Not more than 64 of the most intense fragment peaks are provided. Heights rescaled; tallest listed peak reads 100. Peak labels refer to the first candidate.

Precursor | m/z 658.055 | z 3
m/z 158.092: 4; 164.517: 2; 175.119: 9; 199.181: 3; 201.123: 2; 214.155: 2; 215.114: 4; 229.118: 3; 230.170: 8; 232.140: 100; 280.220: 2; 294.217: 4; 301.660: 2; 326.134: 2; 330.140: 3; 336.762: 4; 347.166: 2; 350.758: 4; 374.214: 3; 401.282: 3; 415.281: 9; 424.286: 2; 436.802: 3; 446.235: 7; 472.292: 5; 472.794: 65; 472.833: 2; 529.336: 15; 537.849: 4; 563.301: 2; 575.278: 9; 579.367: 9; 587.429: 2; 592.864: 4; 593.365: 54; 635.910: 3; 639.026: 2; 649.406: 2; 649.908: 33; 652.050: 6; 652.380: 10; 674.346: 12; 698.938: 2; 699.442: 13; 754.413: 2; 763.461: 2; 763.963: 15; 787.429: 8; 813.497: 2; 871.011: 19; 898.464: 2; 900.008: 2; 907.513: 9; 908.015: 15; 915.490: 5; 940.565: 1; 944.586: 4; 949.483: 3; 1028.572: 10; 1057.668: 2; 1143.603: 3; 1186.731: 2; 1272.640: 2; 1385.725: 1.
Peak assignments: 175.119 (y1) | 232.140 (y2) | 347.166 (y3) | 446.235 (y4) | 575.278 (y5) | 674.346 (y6) | 787.429 (y7) | 915.490 (y8) | 1028.572 (y9) | 1143.603 (y10) | 1272.640 (y11) | 1385.725 (y12) | 587.429 (b1) | 294.217 (b1++) | 350.758 (b2++) | 415.281 (b3++) | 944.586 (b4) | 472.794 (b4++) | 1057.668 (b5) | 529.336 (b5++) | 593.365 (b6++) | 649.908 (b7++) | 699.442 (b8++) | 763.963 (b9++) | 813.497 (b10++) | 871.011 (b11++) | 158.092 (y1-NH3) | 215.114 (y2-NH3) | 330.140 (y3-NH3) | 898.464 (y8-NH3) | 563.301 (y10-H2O++) | 652.050 (prec-H2O+++) | 652.380 (prec-NH3+++) | 201.123 (DI-CO internal) | 229.118 (DI internal) | 230.170 (intact tag)
Peptide call: [+229.1629]-K[+229.1629]IEDIQIVEVDGR [99%]
Explained intensity: 83% | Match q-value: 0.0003 | Measured neutral mass: 1971.143 Da

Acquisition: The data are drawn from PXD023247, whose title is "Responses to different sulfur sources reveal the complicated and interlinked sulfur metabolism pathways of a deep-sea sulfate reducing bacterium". The sample is from Oceanidesulfovibrio marinus. Protein cleavage by trypsin. The measurements used Q Exactive Plus as the mass spectrometer and HCD for fragmentation.